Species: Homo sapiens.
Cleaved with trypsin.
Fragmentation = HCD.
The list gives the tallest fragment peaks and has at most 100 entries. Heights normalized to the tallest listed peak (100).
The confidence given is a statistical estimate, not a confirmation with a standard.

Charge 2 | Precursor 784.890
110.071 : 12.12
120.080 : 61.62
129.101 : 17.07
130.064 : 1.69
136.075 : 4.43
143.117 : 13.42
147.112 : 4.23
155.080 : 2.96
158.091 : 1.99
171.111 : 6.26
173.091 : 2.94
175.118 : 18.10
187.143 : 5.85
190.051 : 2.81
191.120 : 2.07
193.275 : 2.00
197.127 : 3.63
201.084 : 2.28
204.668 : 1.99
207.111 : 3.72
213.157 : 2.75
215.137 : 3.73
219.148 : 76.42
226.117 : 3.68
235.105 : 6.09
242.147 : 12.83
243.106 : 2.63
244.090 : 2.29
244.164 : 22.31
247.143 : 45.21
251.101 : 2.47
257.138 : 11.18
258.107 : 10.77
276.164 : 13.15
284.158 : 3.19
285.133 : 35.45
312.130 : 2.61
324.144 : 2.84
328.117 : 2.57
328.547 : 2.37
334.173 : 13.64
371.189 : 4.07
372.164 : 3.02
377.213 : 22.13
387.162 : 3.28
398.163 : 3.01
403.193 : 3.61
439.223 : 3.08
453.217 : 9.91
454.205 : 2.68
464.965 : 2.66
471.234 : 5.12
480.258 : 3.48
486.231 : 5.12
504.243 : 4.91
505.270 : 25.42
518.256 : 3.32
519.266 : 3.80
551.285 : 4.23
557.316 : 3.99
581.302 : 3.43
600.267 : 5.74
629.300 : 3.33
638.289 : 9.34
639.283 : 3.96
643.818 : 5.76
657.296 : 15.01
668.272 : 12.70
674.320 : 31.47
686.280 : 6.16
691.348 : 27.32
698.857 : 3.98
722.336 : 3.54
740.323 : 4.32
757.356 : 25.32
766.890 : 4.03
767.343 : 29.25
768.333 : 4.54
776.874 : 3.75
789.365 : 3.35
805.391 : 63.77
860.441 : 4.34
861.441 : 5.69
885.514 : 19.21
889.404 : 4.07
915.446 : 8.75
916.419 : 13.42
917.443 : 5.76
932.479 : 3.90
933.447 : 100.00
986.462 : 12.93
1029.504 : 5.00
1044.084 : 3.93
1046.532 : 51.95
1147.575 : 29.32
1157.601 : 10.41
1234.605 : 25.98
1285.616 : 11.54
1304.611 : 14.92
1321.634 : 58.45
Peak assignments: 175.118 y1 +R; 276.164 y2 +T; 377.213 y3 +T; 505.270 y4 +Q; 691.348 y5 +W; 805.391 y6 +N; 403.193 y6^2; 933.447 y7 +Q; 1046.532 y8 +L; 1147.575 y9 +T; 1234.605 y10 +S; 1321.634 y11 +S; 247.143 b2 +VF; 334.173 b3 +S; 158.091 y1-NH3; 674.320 y5-NH3; 915.446 y7-H2O; 916.419 y7-NH3; 1029.504 y8-NH3; 1304.611 y11-NH3; 504.243 b5-H2O; 219.148 a2; 187.143 internal TL-CO; 197.127 internal TL-H2O; 207.111 internal FS-CO; 215.137 internal TL; 235.105 internal FS; 242.147 internal LQ; 243.106 internal QN; 120.080 immonium F
Proposed peptide: VFSSTLQNWQTTR as its M+1 isotope 0.90
PTMs: none
Chemical formula: C69H106N20O22
Monoisotopic mass: 1566.7791 Da
Bond coverage: 11 of 12
Species: Homo sapiens
Measured neutral mass: 1567.765 Da (M+1 peak)